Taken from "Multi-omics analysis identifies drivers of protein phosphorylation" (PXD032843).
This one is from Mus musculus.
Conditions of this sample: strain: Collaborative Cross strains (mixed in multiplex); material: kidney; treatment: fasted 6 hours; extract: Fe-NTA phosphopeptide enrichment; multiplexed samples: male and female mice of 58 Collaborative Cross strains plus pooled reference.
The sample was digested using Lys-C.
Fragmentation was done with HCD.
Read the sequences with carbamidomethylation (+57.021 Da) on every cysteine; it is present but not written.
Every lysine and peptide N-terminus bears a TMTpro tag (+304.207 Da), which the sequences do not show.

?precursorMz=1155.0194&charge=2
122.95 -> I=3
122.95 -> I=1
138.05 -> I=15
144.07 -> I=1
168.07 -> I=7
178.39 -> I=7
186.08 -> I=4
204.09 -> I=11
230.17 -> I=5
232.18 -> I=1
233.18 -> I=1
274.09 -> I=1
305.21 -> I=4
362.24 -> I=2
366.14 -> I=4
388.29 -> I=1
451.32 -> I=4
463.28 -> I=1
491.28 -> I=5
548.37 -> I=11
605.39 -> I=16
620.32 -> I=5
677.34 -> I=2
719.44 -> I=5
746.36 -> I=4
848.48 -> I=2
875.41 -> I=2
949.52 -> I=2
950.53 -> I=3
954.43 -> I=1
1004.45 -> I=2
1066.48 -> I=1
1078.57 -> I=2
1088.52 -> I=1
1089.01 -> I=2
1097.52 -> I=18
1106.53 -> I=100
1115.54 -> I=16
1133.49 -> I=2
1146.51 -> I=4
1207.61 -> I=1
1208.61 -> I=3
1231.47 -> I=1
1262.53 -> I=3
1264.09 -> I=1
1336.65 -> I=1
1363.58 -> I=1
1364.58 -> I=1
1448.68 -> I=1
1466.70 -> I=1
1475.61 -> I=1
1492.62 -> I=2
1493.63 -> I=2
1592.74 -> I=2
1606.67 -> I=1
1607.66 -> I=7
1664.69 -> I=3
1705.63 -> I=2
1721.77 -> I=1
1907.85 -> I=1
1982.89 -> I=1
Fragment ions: 305.21 tag ion, 362.24 b1, 451.32 y1, 463.28 a2, 491.28 b2, 548.37 y2, 605.39 y3, 620.32 b3, 677.34 b4, 719.44 y4, 746.36 b5-H3PO4, 848.48 y5, 875.41 b6-H3PO4, 949.52 y6, 950.53 y6 13C, 1004.45 b7-H3PO4, 1078.57 y7, 1133.49 b8-H3PO4, 1146.51 parent-NH3(2+), 1207.61 y8, 1231.47 b8, 1262.53 b9-H3PO4, 1336.65 y9, 1363.58 b10-H3PO4, 1364.58 b10-H3PO4 13C, 1492.62 b11-H3PO4, 1493.63 b11-H3PO4 13C, 1606.67 b12-H3PO4
Putative peptide: GEEGS(ph)EEEETENGPK
Estimated confidence: high
Could also be: none close
Modified residues: phosphorylation on S5 | Chemical formula: C79[13C]14H148N19[15N]4O42P | Explained intensity: 29% | Bond coverage: 13 of 14 | Source protein: RNA polymerase-associated protein CTR9 homolog (Ctr9, Q62018) | Taxon: Mus musculus | Order not shown by the fragments: S5-E6